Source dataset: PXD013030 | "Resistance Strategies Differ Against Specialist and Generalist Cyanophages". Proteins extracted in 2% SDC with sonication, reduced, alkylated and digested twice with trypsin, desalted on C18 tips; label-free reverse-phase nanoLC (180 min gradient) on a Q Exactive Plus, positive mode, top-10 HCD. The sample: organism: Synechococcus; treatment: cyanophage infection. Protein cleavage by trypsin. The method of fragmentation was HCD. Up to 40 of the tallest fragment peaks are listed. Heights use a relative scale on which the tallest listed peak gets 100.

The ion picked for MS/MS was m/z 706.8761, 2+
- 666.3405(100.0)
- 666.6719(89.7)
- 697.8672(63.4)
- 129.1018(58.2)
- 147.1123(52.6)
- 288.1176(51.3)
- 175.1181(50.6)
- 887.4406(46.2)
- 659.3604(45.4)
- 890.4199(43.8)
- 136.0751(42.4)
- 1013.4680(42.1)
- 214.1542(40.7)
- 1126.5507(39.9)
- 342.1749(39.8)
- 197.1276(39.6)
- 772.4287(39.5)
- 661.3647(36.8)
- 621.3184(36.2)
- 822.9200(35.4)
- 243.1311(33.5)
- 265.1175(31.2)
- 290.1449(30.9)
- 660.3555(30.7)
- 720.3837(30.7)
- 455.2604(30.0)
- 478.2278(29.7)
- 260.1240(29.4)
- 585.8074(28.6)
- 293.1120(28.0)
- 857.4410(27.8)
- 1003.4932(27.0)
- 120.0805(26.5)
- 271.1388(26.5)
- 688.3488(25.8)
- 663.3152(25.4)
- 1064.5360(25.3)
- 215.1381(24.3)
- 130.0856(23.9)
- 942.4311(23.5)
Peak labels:
697.8672: p-H2O^2+
129.1018: y1-H2O
147.1123: y1
621.3184: y7
243.1311: b2
720.3837: y8
585.8074: y12^2+
857.4410: y9
215.1381: a2
130.0856: y1-NH3
First choice: ELLEAHVAATGSSK - probable
PTMs: none
Calculated monoisotopic mass: 1411.7307 Da
Error: +4.9 ppm
Cleavages seen: 5 of 13
Neutral mass: 1411.738 Da